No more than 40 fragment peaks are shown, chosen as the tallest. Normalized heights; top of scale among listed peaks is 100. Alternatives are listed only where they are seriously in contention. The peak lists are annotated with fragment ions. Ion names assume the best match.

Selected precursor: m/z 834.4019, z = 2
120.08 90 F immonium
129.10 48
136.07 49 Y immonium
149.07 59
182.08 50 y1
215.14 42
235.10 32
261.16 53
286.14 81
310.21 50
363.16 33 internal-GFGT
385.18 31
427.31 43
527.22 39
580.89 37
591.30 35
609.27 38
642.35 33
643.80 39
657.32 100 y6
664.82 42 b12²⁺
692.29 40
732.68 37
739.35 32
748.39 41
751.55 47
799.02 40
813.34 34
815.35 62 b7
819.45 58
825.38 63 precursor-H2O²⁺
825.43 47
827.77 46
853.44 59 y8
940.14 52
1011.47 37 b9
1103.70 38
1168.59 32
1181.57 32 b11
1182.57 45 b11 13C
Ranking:
#1 LNDGHFMPVLGFGTY (confidence 0.55)

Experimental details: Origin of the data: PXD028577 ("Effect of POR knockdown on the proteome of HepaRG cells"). Organism of origin: Homo sapiens. Sample details: strain: HepaRG; material: differentiated HepaRG cells. Digestion: trypsin. Acquisition instrument: 6550 iFunnel Q-TOF LC/MS.